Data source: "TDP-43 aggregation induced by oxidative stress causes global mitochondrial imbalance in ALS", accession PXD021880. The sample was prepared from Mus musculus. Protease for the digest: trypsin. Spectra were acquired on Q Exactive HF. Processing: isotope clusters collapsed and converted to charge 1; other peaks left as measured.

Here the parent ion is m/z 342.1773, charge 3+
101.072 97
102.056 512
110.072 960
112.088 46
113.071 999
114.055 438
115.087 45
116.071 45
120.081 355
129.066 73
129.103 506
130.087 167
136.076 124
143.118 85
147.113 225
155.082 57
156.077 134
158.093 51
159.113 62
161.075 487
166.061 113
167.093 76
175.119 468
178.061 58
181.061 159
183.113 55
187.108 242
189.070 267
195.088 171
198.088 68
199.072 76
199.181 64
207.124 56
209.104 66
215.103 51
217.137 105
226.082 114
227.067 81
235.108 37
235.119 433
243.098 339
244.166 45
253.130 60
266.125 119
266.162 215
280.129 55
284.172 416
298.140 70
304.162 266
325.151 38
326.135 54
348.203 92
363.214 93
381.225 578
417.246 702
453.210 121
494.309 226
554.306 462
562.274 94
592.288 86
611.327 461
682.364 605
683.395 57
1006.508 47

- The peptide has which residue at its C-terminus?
  Arginine, written R.

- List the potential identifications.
  QDVAGHIER [0.99]

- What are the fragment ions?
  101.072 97 a1
102.056 512 Imm-E
110.072 960 Imm-H
112.088 46 Imm-R-NH3
113.071 999 n/a
114.055 438 n/a
115.087 45 n/a
116.071 45 n/a
120.081 355 n/a
129.066 73 n/a
129.103 506 n/a
130.087 167 n/a
136.076 124 n/a
143.118 85 n/a
147.113 225 n/a
155.082 57 n/a
156.077 134 n/a
158.093 51 y1-NH3
159.113 62 n/a
161.075 487 n/a
166.061 113 n/a
167.093 76 n/a
175.119 468 y1
178.061 58 n/a
181.061 159 n/a
183.113 55 n/a
187.108 242 n/a
189.070 267 n/a
195.088 171 n/a
198.088 68 n/a
199.072 76 n/a
199.181 64 n/a
207.124 56 n/a
209.104 66 n/a
215.103 51 n/a
217.137 105 n/a
226.082 114 b2-H2O
227.067 81 b2-NH3
235.108 37 n/a
235.119 433 n/a
243.098 339 n/a
244.166 45 n/a
253.130 60 n/a
266.125 119 internal-AGH
266.162 215 n/a
280.129 55 n/a
284.172 416 n/a
298.140 70 n/a
304.162 266 y2
325.151 38 b3-H2O
326.135 54 b3-NH3
348.203 92 n/a
363.214 93 n/a
381.225 578 n/a
417.246 702 y3
453.210 121 b5-H2O
494.309 226 n/a
554.306 462 y4
562.274 94 n/a
592.288 86 n/a
611.327 461 y5
682.364 605 y6
683.395 57 n/a
1006.508 47 n/a

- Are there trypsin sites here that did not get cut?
  No missed cleavages.

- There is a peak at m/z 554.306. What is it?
  The identity of the m/z 554.306 peak is y4: the last 4 residues (HIER), charge 1+.